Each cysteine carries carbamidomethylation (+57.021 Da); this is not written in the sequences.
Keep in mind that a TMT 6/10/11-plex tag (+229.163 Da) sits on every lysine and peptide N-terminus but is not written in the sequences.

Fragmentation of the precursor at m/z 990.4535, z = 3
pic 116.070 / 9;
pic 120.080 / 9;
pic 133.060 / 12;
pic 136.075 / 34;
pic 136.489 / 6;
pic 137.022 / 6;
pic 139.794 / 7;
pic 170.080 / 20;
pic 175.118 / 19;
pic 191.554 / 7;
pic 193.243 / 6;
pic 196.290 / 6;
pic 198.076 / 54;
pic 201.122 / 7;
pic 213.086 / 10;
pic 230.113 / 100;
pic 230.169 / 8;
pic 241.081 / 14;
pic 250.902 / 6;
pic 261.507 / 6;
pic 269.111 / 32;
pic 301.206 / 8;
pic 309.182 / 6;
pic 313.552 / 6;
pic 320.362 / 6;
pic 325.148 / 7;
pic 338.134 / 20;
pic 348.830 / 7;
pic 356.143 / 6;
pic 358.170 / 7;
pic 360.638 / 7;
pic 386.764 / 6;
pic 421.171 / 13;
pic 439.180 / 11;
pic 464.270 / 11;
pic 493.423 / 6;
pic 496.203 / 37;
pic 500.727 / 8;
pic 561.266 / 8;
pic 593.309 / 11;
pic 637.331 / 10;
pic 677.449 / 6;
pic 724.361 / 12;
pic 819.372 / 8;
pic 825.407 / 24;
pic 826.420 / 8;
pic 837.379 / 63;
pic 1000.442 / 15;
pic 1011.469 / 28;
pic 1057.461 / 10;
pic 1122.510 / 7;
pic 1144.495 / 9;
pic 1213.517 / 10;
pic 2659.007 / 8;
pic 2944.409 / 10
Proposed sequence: AYEEDYGSSLEEDIQADTSGYLER, probability 0.99
Molecular formula: C124[13C]4H190N29[15N]O51
Precursor error: +2.9 ppm
Intensity explained: 37%
Bonds covered: 12 of 23
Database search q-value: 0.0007
Neutral mass: 2968.339 Da
Ion assignments:
837.379 → b5+
136.075 → imm Y
1011.469 → y9+
825.407 → y7+
175.118 → y1+
1000.442 → b6+
724.361 → y6+
593.309 → b3+
464.270 → b2+
1213.517 → b9-H2O+
637.331 → y5+
1057.461 → b7+
1144.495 → b8+
561.266 → y10-H2O++
819.372 → b5-H2O+
301.206 → b1+
230.169 → tag ion
1122.510 → y10-NH3+

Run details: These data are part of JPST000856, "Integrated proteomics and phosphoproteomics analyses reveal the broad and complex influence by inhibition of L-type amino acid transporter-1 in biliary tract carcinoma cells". The analysed material came from Homo sapiens. Enzymatic digestion was performed using trypsin. Instrument of acquisition: Q Exactive.